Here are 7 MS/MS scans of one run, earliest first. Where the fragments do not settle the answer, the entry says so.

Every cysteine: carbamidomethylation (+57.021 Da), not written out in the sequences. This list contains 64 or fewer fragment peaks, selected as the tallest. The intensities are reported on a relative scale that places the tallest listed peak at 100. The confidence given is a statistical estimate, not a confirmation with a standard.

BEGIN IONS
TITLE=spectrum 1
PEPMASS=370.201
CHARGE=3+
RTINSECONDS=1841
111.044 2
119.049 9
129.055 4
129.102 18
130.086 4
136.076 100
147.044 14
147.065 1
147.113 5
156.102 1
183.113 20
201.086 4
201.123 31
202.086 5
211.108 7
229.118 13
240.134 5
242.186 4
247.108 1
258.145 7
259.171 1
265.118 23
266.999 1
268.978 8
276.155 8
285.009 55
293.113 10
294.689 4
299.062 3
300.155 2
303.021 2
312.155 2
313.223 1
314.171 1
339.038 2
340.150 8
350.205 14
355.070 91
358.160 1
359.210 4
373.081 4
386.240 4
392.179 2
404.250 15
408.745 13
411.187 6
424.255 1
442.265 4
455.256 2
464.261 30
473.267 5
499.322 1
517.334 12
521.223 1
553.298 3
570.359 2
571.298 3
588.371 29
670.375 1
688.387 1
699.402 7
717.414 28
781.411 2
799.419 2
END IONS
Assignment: YEVEALKEK
Estimated confidence: almost certain, 99%
Modifications: none
Protein: Nuclear distribution protein nudE-like 1 (NDEL1, Q9GZM8)
Stretches of unproven order: none
Assignments:
y1: 147.113
y2: 276.155
y3: 404.250
y4: 517.334
y4++: 259.171
y5: 588.371
y5++: 294.689
y6: 717.414
y6++: 359.210
y7++: 408.745
y8++: 473.267
b2: 293.113
b3: 392.179
b4: 521.223
y1-H2O: 129.102
y1-NH3: 130.086
y2-H2O: 258.145
y3-H2O: 386.240
y4-H2O: 499.322
y5-H2O: 570.359
y6-H2O: 699.402
y6-H2O++: 350.205
y8-H2O++: 464.261
a2: 265.118
internal EA: 201.086
internal EV-CO: 201.123
internal EV-H2O: 211.108
internal EV: 229.118
internal LK: 242.186
internal VEA: 300.155
internal ALK: 313.223
internal EAL: 314.171
internal EVE-H2O: 340.150
internal EVE: 358.160
internal EALK: 442.265
immonium Y: 136.076

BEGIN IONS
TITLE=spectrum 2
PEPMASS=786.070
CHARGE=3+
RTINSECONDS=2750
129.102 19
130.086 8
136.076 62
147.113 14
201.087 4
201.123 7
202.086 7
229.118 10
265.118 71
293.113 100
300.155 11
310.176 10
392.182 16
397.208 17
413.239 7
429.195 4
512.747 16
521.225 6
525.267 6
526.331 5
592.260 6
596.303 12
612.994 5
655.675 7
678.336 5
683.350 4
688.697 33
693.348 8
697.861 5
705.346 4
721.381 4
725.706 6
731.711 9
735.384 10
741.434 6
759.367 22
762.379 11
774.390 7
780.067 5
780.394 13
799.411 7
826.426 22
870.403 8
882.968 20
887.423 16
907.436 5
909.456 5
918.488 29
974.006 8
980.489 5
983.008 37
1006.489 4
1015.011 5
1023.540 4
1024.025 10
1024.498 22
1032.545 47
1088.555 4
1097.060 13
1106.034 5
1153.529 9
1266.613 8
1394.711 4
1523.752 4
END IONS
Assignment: YEVEALKEKLEHQYAQSYK
Estimated confidence: almost certain, 99%
Modifications: none
Protein: Nuclear distribution protein nudE-like 1 (NDEL1, Q9GZM8)
Stretches of unproven order: none
Assignments:
y1: 147.113
y2: 310.176
y3: 397.208
y4: 525.267
y5: 596.303
y6: 759.367
y7: 887.423
y8++: 512.747
y9: 1153.529
y10: 1266.613
y11: 1394.711
y11++: 697.861
y12: 1523.752
y12++: 762.379
y13++: 826.426
y14++: 882.968
y15++: 918.488
y16++: 983.008
y16+++: 655.675
y17++: 1032.545
y17+++: 688.697
y18++: 1097.060
y18+++: 731.711
b2: 293.113
b3: 392.182
b4: 521.225
b5: 592.260
b6: 705.346
b12++: 735.384
b13++: 799.411
b16++: 980.489
y1-H2O: 129.102
y1-NH3: 130.086
y7-NH3: 870.403
y16-H2O++: 974.006
y17-H2O++: 1023.540
y18-NH3++: 1088.555
b17-H2O++: 1015.011
a2: 265.118
precursor-H2O+++: 780.067
precursor-NH3+++: 780.394
internal EA: 201.087
internal EV-CO: 201.123
internal EV: 229.118
internal VEA: 300.155
internal VEAL: 413.239
internal EVEA: 429.195
immonium Y: 136.076

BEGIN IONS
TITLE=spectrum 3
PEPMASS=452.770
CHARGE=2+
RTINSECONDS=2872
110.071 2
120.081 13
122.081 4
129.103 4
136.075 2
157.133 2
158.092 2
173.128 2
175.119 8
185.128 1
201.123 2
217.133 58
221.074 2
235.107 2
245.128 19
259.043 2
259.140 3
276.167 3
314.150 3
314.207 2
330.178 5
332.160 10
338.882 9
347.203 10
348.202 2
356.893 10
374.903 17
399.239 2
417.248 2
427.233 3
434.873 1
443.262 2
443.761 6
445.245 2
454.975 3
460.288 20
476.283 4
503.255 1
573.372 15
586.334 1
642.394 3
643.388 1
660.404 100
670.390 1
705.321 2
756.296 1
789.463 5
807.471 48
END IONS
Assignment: PFSLLATR
Estimated confidence: highly likely, 90%
Modifications: none
Protein: Disrupted in schizophrenia 1 protein (DISC1, Q9NRI5)
Stretches of unproven order: none
Assignments:
y1: 175.119
y2: 276.167
y3: 347.203
y4: 460.288
y5: 573.372
y6: 660.404
y7: 807.471
b2: 245.128
b3: 332.160
b4: 445.245
y1-NH3: 158.092
y2-NH3: 259.140
y3-NH3: 330.178
y4-NH3: 443.262
y6-H2O: 642.394
y7-H2O: 789.463
b3-H2O: 314.150
b4-H2O: 427.233
a2: 217.133
a4: 417.248
precursor-H2O++: 443.761
internal LA-CO: 157.133
internal SL-CO: 173.128
internal LA: 185.128
internal SL: 201.123
internal FS: 235.107
internal SLL: 314.207
immonium F: 120.081

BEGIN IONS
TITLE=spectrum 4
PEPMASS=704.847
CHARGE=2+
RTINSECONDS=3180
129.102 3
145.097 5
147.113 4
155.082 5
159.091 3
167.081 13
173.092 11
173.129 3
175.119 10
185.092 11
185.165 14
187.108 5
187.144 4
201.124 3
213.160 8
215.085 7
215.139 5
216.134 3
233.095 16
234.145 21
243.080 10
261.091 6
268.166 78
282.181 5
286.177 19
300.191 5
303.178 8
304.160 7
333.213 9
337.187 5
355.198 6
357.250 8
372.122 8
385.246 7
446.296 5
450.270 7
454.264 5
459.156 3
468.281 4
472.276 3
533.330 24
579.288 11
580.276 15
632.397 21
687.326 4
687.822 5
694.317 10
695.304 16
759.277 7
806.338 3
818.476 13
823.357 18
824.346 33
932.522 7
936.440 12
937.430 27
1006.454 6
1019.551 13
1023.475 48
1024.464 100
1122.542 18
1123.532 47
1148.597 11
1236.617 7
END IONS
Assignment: ATIVSLEDFEQ(deam)R
Estimated confidence: highly likely, 90%
Modifications: deamidation on Q11
Protein: Nuclear distribution protein nudE-like 1 (NDEL1, Q9GZM8)
Stretches of unproven order: A1-T2, F9-E10
Assignments:
y1: 175.119
y2: 304.160
y4: 580.276
y5: 695.304
y6: 824.346
y7: 937.430
y8: 1024.464
y9: 1123.532
y10: 1236.617
b2: 173.092
b3: 286.177
b4: 385.246
b5: 472.276
y6-H2O: 806.338
y8-H2O: 1006.454
b2-H2O: 155.082
b3-H2O: 268.166
b5-H2O: 454.264
a2: 145.097
a4: 357.250
internal SL-CO: 173.129
internal IV-CO: 185.165
internal VS: 187.108
internal TI-CO: 187.144
internal SL: 201.124
internal IV: 213.160
internal TI: 215.139
internal IVS-H2O: 282.181
internal IVS: 300.191

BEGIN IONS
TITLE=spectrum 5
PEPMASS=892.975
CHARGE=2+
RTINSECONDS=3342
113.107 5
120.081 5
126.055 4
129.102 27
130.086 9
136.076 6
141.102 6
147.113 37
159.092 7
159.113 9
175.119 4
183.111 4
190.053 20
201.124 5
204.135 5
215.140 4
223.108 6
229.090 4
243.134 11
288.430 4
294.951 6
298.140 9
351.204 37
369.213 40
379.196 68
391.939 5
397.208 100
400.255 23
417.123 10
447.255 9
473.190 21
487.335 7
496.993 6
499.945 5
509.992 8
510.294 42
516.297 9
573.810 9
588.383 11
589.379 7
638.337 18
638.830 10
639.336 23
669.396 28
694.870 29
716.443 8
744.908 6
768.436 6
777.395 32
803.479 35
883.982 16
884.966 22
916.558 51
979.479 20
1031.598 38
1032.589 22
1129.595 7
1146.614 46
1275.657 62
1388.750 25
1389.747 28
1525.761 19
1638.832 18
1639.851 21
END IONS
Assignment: (pyro)-QVSVLEDDLSQTRAIK
Estimated confidence: almost certain, 99%
Modifications: cyclisation to pyroglutamate on the N-terminus
Protein: Nuclear distribution protein nudE-like 1 (NDEL1, Q9GZM8)
Stretches of unproven order: Q1-S3, R13-A14
Assignments:
y1: 147.113
y4: 487.335
y5: 588.383
y6: 716.443
y7: 803.479
y8: 916.558
y9: 1031.598
y9++: 516.297
y10: 1146.614
y10++: 573.810
y11: 1275.657
y11++: 638.337
y12: 1388.750
y12++: 694.870
b3: 298.140
b4: 397.208
b5: 510.294
b6: 639.336
b14: 1525.761
b15: 1638.832
y1-H2O: 129.102
y1-NH3: 130.086
y10-NH3: 1129.595
b4-H2O: 379.196
a2: 183.111
a4: 369.213
internal LS: 201.124
internal LE-CO: 215.140
internal LE: 243.134
internal LEDD: 473.190
y12 13C: 1389.747

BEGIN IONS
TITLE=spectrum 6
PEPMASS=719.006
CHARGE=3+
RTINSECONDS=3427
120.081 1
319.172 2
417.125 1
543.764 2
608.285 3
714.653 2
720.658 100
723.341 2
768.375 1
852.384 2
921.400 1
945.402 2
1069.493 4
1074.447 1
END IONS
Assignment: QSFQEARDELVEFQEGSR
Estimated confidence: about even, 60%
Alternative assignments: anything else [about even, 40%]
Assignments:
y3: 319.172
y6: 723.341
y7: 852.384
y13++: 768.375
b8-NH3: 945.402
b9-NH3: 1074.447
immonium F: 120.081

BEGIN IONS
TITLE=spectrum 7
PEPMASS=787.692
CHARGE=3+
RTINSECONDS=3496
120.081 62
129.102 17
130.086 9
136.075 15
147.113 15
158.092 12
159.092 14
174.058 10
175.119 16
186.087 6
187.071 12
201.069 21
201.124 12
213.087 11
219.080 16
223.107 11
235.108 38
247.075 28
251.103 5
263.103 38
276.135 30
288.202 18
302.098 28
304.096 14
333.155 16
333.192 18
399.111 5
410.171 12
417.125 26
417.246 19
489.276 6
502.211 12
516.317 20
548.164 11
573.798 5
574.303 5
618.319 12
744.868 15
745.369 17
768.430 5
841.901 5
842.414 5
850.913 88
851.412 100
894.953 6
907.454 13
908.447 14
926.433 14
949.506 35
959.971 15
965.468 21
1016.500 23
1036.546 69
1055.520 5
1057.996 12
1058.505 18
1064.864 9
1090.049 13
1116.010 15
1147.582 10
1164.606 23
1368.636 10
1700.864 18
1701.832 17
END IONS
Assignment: MDGEDIPDFSSLKEETAYWK
Estimated confidence: highly likely, 90%
Modifications: none
Protein: Nuclear distribution protein nudE-like 1 (NDEL1, Q9GZM8)
Stretches of unproven order: M1-D2, E4-D5, P7-D8, F9-K13, E14-Y18
Assignments:
y1: 147.113
y2: 333.192
y7: 926.433
y12++: 744.868
y14++: 850.913
y15++: 907.454
y18++: 1057.996
b2: 247.075
b3: 304.096
b5: 548.164
y1-H2O: 129.102
y1-NH3: 130.086
y14-H2O++: 841.901
a2: 219.080
internal DGE: 302.098
internal DGED: 417.125
immonium F: 120.081
immonium Y: 136.075
immonium W: 159.092
y12++ 13C: 745.369
y14++ 13C: 851.412
y18++ 13C: 1058.505

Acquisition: The material is from Homo sapiens. Cleavage enzyme: trypsin. MS/MS fragmentation: HCD.